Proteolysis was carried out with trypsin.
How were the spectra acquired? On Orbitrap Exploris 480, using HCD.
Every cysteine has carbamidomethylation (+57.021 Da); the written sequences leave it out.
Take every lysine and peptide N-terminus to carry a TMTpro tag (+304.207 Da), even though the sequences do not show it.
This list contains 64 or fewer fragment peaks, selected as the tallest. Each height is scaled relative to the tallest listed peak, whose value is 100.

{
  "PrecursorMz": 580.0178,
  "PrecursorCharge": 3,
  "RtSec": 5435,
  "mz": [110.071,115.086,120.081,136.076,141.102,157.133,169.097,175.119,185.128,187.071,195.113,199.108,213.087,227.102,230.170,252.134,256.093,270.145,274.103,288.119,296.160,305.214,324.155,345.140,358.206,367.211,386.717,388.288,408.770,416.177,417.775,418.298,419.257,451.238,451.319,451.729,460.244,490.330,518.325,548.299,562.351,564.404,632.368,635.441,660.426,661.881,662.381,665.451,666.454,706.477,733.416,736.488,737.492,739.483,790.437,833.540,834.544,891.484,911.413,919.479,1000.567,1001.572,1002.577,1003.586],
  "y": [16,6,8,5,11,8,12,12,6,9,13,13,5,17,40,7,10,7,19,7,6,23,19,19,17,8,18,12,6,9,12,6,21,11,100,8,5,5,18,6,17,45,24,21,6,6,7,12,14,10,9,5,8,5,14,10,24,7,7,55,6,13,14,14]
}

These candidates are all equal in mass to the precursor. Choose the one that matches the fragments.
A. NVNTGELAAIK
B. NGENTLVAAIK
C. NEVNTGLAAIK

Which one? A, NVNTGELAAIK.

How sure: 99%
Marked peaks: 288.119 = internal-TGE; 305.214 = intact tag; 419.257 = b(1); 451.319 = y(1); 490.330 = a(2); 518.325 = b(2); 564.404 = y(2); 632.368 = b(3); 635.441 = y(3); 706.477 = y(4); 733.416 = b(4); 790.437 = b(5); 891.484 = a(6); 919.479 = b(6)